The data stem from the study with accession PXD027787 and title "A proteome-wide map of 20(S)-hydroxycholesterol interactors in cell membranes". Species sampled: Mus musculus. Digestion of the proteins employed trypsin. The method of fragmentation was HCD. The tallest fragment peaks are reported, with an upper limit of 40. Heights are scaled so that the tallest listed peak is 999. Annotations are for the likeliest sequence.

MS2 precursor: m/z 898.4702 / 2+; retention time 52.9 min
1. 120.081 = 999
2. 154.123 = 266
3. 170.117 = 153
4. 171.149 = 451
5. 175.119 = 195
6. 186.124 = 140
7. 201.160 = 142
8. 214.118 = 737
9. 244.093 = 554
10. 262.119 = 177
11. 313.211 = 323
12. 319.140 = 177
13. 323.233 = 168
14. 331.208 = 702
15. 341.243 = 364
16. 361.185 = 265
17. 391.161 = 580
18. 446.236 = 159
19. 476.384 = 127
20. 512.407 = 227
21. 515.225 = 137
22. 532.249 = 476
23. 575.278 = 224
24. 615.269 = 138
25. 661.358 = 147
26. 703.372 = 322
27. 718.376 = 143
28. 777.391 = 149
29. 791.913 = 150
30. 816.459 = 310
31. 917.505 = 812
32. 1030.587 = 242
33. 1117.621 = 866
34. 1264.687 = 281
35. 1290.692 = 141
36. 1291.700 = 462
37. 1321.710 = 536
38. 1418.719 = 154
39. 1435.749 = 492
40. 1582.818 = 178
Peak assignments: 175.119 -> y1 | 331.208 -> y3 | 446.236 -> y4 | 575.278 -> y5 | 703.372 -> y6 | 816.459 -> y7 | 917.505 -> y8 | 1030.587 -> y9 | 1117.621 -> y10 | 1264.687 -> y11 | 1321.710 -> y12 | 661.358 -> y12(2+) | 1435.749 -> y13 | 718.376 -> y13(2+) | 1582.818 -> y14 | 791.913 -> y14(2+) | 214.118 -> b2 | 361.185 -> b3 | 532.249 -> b5 | 1418.719 -> y13-NH3 | 515.225 -> b5-NH3 | 186.124 -> a2 | 262.119 -> internal FN | 319.140 -> internal FNG | 120.081 -> immonium F
Possible peptides:
- [Carbamyl]-GIFNGFSITLKEDGVR (confidence 0.85)
Modified residues: carbamylation on the N-terminus
Error: -0.3 ppm
Explained intensity: 68%
Backbone bonds with an ion: 13 of 15
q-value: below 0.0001
Source protein: Solute carrier family 25 member 3 (Slc25a3, Q8VEM8)
Residues: 97-112